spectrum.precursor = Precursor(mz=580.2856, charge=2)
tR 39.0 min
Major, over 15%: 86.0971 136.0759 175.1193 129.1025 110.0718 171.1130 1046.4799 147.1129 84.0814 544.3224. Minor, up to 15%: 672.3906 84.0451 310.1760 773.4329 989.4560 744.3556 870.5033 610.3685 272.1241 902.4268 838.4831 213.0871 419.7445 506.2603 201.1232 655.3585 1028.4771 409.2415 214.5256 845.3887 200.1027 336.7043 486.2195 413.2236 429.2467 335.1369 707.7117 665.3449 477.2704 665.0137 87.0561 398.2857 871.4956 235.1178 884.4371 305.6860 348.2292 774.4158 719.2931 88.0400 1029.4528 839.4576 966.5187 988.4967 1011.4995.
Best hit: IGSGTYGDVYK
Conf.: 99%
Modified residues: none | Molecular formula: C52H78N12O18 | Calculated mass: 1158.5557 Da | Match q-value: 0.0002 | Protein's organism: Mus musculus | Precursor neutral mass: 1158.557 Da
Annotated peaks: 147.11 y1 +K, 310.18 y2 +Y, 409.24 y3 +V, 744.36 y6 +YGD, 902.43 y8 +GT, 989.46 y9 +S, 1046.48 y10 +G, 171.11 b2 +IG, 129.10 y1-H2O, 506.26 y4-H2O, 1028.48 y10-H2O, 1029.45 y10-NH3, 272.12 internal GDV, 84.08 Imm-K-NH3, 86.10 Imm-L/I, 88.04 Imm-D, 136.08 Imm-Y

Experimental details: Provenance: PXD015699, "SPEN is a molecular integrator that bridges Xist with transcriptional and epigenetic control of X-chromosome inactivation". Derived from Mus musculus. Sample details: material: nuclear extract; extract: GFP-trap immunoprecipitate. The peptides result from digestion with trypsin. Which instrument and fragmentation? Q Exactive HF-X and HCD.